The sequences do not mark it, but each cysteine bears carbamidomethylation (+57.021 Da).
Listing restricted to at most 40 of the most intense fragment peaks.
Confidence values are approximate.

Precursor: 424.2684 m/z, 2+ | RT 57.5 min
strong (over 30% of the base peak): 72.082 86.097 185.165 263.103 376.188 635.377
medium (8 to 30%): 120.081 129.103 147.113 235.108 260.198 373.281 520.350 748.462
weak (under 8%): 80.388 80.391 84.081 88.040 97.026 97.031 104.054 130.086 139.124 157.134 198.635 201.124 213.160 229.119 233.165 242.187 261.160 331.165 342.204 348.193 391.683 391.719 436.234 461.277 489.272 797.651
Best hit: VIDFLLK
Estimated probability: 0.50
Other possibilities: VIDFLIK, probability 0.50
What each peak is under the best match:
147.113  y1
260.198  y2
373.281  y3
520.350  y4
635.377  y5
748.462  y6
213.160  b2
129.103  y1-18
130.086  y1-17
242.187  y2-18
185.165  a2
201.124  internal ID-28
229.119  internal ID
233.165  internal FL-28
235.108  internal DF-28
261.160  internal FL
263.103  internal DF
376.188  internal IDF
489.272  internal IDFL
72.082  imm(V)
84.081  imm(K-17)
86.097  imm(L/I)
88.040  imm(D)
120.081  imm(F)

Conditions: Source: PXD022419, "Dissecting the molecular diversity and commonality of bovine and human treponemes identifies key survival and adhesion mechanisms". Experimental condition: organism: Treponema phagedenis; material: cell pellet. Enzyme used for proteolysis: trypsin. The instrument was Q Exactive.